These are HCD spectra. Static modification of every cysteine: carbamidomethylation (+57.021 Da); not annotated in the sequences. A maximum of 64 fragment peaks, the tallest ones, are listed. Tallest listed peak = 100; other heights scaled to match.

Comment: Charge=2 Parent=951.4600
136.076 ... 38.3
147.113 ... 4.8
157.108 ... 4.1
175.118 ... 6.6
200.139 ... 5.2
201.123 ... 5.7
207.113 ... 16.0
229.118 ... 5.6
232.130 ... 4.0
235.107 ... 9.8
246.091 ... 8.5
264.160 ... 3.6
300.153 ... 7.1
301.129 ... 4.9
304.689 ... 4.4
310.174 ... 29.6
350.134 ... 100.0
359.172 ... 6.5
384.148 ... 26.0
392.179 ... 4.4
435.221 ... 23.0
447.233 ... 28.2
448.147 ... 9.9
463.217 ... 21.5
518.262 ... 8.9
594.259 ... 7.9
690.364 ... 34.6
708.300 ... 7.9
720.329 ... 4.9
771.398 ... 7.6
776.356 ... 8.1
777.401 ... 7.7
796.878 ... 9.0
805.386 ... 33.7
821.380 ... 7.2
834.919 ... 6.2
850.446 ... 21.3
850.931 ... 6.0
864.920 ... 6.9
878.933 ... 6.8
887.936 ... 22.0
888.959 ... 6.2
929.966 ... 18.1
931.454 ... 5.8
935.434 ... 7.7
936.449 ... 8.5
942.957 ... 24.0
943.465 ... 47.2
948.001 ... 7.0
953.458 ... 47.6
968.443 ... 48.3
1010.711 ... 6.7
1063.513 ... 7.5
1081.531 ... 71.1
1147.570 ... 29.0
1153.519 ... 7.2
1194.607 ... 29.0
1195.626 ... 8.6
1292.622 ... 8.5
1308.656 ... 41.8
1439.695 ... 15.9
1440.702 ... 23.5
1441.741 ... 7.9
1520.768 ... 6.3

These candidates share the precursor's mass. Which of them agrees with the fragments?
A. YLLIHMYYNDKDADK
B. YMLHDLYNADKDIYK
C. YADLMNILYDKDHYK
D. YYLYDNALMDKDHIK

The peptide is YADLMNILYDKDHYK (C).

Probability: 0.99
Ions assigned: b3 350.134; y8 1081.531; y7 968.443; precursor-NH3²⁺+i 943.465; y10 1308.656; Y immonium 136.076; y5 690.364; y6 805.386; y2 310.174; y9 1194.607; y3 447.233; precursor-NH3²⁺ 942.957; y11+i 1440.702; a4 435.221; b4 463.217; a2 207.113; y11 1439.695; b2 235.107; b13²⁺ 796.878; internal-MN 246.091; b6 708.300; b5 594.259; y8-H2O 1063.513; b7 821.380; internal-ADL 300.153; internal-LMN 359.172; internal-DL-CO 201.123; internal-DL 229.118; internal-HY 301.129; y1 147.113; internal-LYD 392.179